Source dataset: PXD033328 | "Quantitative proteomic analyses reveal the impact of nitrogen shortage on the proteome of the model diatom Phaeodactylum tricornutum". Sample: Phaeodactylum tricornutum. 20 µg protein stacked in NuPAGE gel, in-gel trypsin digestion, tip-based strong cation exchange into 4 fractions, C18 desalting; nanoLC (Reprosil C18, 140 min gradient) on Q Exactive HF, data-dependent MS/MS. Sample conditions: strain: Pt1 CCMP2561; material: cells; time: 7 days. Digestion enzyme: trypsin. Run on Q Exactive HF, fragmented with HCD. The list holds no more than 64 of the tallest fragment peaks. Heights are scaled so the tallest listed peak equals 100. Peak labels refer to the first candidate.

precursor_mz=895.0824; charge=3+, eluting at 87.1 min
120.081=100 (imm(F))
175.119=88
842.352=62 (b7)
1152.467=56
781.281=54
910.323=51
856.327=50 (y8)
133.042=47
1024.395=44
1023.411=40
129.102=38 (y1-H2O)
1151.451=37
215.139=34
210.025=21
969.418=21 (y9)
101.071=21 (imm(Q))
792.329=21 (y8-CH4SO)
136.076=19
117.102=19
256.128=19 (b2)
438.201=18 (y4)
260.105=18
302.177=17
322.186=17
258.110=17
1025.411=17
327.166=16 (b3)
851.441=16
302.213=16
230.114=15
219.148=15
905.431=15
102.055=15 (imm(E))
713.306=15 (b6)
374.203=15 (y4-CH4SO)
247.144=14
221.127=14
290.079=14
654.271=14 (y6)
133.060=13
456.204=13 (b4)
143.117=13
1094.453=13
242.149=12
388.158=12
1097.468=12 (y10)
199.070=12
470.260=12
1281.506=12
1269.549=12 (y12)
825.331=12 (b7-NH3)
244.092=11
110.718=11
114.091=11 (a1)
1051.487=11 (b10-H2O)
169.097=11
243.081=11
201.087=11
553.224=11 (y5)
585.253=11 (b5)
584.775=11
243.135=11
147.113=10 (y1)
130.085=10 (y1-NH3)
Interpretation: (+42.01)-VNAEEQEIGGVFVATQLSDTDM(+15.99)GSK (0.85)
Mods: acetylation on the N-terminus and oxidation on M22; Elemental formula: C112H179N29O45S; Theoretical neutral mass: 2682.2331 Da; Error: -2.9 ppm; Intensity explained: 38%; Bond coverage: 14 of 24; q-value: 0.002; Order taken from the database: V1-N2, I8-V13, A14-T15, S18-D19, M22-S24